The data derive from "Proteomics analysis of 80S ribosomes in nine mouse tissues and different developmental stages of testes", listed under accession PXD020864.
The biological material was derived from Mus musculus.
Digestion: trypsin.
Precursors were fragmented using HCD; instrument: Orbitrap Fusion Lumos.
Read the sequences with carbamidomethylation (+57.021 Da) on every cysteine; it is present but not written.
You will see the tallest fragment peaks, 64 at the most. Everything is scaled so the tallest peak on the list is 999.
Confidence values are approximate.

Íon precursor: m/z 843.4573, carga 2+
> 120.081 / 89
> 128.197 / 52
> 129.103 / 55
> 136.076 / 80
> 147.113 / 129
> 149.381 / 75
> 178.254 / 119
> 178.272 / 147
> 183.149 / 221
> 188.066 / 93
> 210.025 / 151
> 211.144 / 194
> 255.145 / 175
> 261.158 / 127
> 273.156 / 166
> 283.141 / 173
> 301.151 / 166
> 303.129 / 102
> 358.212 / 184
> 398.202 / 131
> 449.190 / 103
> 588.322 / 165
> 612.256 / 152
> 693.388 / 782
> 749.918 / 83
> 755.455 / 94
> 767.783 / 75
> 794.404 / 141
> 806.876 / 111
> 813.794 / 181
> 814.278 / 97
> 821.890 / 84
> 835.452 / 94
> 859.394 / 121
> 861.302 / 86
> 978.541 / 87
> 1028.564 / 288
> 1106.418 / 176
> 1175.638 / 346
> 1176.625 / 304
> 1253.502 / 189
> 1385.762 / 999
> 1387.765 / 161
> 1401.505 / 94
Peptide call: (+43.01)-GSIPIFWSQRPNLK, 85%
PTMs: carbamylation on the N-terminus
Molecular formula: C78H120N22O20
Calculated monoisotopic mass: 1684.9049 Da
Mass error: -2.9 ppm
Bond coverage: 7 of 13
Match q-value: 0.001
Protein: Phosphatidylinositol-3-phosphatase SAC1 (Sacm1l, Q9EP69)
Species: Mus musculus
Order not shown by the fragments: G1-S2, W7-S8, Q9-L13
Peak assignments: 120.081 (imm(F)); 129.103 (y1-H2O); 147.113 (y1); 183.149 (internal IP-CO); 188.066 (b2); 211.144 (internal IP); 261.158 (internal IF); 273.156 (a3); 283.141 (b3-H2O); 301.151 (b3); 358.212 (internal PIF); 398.202 (b4); 588.322 (y9^2+); 693.388 (y11^2+); 749.918 (y12^2+); 755.455 (y6); 1028.564 (y8); 1175.638 (y9); 1385.762 (y11)